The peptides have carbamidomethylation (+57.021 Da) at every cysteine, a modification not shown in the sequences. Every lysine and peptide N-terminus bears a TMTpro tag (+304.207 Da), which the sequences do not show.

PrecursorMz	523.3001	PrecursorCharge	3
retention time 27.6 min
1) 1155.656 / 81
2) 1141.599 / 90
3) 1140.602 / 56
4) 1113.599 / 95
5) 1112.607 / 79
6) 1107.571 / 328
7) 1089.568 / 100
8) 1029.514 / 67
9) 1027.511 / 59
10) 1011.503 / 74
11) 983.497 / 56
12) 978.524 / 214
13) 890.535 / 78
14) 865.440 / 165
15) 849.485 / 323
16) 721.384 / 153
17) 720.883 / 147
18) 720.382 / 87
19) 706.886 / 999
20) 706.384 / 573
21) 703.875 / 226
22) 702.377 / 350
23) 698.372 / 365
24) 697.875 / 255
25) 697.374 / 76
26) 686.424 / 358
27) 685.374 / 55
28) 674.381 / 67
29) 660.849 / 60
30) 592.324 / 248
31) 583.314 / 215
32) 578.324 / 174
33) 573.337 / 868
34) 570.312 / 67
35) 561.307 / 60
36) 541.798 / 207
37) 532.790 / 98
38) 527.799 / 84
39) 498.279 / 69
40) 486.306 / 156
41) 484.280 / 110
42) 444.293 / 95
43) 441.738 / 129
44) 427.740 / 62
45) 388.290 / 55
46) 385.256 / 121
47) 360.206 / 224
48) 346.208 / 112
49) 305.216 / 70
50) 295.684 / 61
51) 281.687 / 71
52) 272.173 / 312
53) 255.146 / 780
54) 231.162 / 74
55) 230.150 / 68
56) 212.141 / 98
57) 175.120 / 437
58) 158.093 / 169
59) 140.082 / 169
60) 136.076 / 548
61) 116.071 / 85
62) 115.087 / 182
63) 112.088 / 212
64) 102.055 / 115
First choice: REEYISTLPR [almost certain]
PTMs: only the fixed ones
Theoretical neutral mass: 1566.8690 Da
Precursor mass error: +6.0 ppm
Share of listed intensity explained: 57%
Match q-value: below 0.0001
From protein: Rho GTPase-activating protein 5 (Arhgap5, P97393)
Protein positions: 335-344
Species: Mus musculus
Observed mass: 1566.878 Da
Order not shown by the fragments: none
Peak annotations: immonium E (102.055); immonium R-NH3 (112.088); immonium Y (136.076); y1-NH3 (158.093); y1 (175.120); b1^2 (231.162); y2-NH3 (255.146); y2 (272.173); b2^2 (295.684); whole tag (305.216); b3^2 (360.206); y3 (385.256); b4^2 (441.738); y4 (486.306); b5^2 (498.279); b6-H2O^2 (532.790); b6^2 (541.798); y5 (573.337); b7-H2O^2 (583.314); b7^2 (592.324); y6 (686.424); b3-NH3 (702.377); y7 (849.485); b4-NH3 (865.440); y8 (978.524); y9-H2O (1089.568); y9 (1107.571)

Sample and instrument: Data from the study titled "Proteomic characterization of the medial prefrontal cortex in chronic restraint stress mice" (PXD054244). Species sampled: Mus musculus. Sample conditions: material: medial prefrontal cortex. Digested with trypsin. Source instrument: Orbitrap Fusion Lumos.